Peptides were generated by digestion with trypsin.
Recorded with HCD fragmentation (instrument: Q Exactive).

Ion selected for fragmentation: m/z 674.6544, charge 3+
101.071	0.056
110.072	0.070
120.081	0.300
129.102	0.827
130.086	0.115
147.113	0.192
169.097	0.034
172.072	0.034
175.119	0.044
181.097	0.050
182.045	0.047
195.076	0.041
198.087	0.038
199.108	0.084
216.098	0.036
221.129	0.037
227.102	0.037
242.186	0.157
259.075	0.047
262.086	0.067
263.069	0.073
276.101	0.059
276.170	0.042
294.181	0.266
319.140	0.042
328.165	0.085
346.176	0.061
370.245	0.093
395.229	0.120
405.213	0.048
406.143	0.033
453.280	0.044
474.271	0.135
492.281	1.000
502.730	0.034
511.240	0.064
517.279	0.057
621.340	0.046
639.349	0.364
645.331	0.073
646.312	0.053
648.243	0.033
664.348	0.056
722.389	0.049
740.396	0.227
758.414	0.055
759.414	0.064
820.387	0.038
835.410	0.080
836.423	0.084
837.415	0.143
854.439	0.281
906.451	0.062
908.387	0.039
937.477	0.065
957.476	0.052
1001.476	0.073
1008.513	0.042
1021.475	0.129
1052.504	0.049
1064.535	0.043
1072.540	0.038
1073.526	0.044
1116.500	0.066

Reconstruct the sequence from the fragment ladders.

The precursor sits at m/z 674.6544 with charge 3+, so the neutral mass is 2020.941 Da.

With water plus a proton (19.018) as the starting point, the y ladder from the C-terminus reads:
y1 147.113: +128.095 = K
y2 294.181: +147.068 = F
y3 395.229: +101.048 = T
y4 492.281: +97.052 = P
y5 639.349: +147.068 = F
y6 740.396: +101.047 = T
y7 854.439: +114.043 = N
y8 1001.476: +147.037 = M(+15.99)
y9 1116.500: +115.024 = D
Difference between MH+ and the last y ion: 905.45 = a gap, not read here

b-ion series, N-terminus onward, starting at 1.007 (a proton):
b2 242.186: +241.179 = a gap consistent with K + L/I
b3 370.245: +128.059 = Q
b4 517.279: +147.034 = M(+15.99)
b5 664.348: +147.069 = F
b7 835.410: +171.062 = a gap consistent with G + N
b8 906.451: +71.041 = A
b9 1021.475: +115.024 = D

Together the steps give [gap 241.179]QM[Oxidation]F[gap 171.062]ADM[Oxidation]NTFPTFK, with each open stretch written as its mass.

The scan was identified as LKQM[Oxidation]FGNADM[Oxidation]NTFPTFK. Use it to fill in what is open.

241.179: LK, 241.179 by calculation
171.062: GN, 171.064 by calculation
The peptide's calculated mass is 2020.939 Da.

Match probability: 0.99
Fragment annotation:
  147.113 y1
  294.181 y2
  395.229 y3
  492.281 y4
  639.349 y5
  740.396 y6
  854.439 y7
  1001.476 y8
  1116.500 y9
  242.186 b2
  370.245 b3
  517.279 b4
  664.348 b5
  835.410 b7
  906.451 b8
  1021.475 b9
  511.240 b9(2+)
  129.102 y1-H2O
  130.086 y1-NH3
  276.170 y2-H2O
  474.271 y4-H2O
  621.340 y5-H2O
  722.389 y6-H2O
  836.423 y7-H2O
  837.415 y7-NH3
  937.477 y8-CH4SO
  1052.504 y9-CH4SO
  453.280 b4-CH4SO
  957.476 b9-CH4SO
  502.730 b9-NH3(2+)
  172.072 internal-GN
  181.097 internal-PT-H2O
  198.087 internal-NT-H2O
  199.108 internal-PT
  216.098 internal-NT
  262.086 internal-M[Oxidation]N
  263.069 internal-DM[Oxidation]
  276.101 internal-QM[Oxidation]
  319.140 internal-FGN
  328.165 internal-TFP-H2O
  346.176 internal-TFP
  101.071 immonium Q
  120.081 immonium F